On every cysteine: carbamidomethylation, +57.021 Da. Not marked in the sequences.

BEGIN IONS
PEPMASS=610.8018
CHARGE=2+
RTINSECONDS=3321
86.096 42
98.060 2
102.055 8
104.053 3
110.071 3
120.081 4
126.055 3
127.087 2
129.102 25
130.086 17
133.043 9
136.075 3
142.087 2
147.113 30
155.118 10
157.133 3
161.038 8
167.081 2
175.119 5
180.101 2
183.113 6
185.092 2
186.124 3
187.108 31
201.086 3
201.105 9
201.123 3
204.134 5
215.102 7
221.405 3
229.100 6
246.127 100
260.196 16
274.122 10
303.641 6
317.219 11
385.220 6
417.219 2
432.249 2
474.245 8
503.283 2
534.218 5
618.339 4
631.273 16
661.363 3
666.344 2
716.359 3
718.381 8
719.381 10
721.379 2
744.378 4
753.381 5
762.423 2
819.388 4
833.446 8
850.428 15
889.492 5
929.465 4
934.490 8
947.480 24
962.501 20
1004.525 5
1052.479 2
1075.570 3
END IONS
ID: CIPPSYADLGK - 99%
Modifications: only the fixed ones
Molecular formula: C54H85N13O17S
Theoretical neutral mass: 1219.5907 Da
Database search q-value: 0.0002
Residues the ladder does not order: C1-I2
Interpreted peaks: immonium L/I 86.096; y1-H2O 129.102; y1-NH3 130.086; a1 133.043; immonium Y 136.075; y1 147.113; internal PS-H2O 167.081; internal PS 185.092; y2-H2O 186.124; y2-NH3 187.108; y2 204.134; a2 246.127; b2 274.122; y3 317.219; y4 432.249; y9 2+ 474.245; y5 503.283; internal PSYAD 534.218; internal PPSYAD 631.273; y6 666.344; y7 753.381; y8 850.428; y9-H2O 929.465; y9 947.480
Looks chimeric with: RLDYITAEIK, charge 2, m/z 611.34; its peaks: y2 260.196; b3 385.220; b5 661.363; b7 833.446; b8 962.501

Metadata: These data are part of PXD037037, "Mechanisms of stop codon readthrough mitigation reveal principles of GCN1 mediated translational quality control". The study covers Caenorhabditis elegans and Homo sapiens. Worm lysates were used for GFP-Trap or UV-crosslinked biotinylated-probe mRNA pull-down. Bound proteins were digested on-bead with the iST kit (trypsin) and measured label-free on a Q Exactive HF. Digest: trypsin. How were the spectra acquired? On Q Exactive HF, using HCD.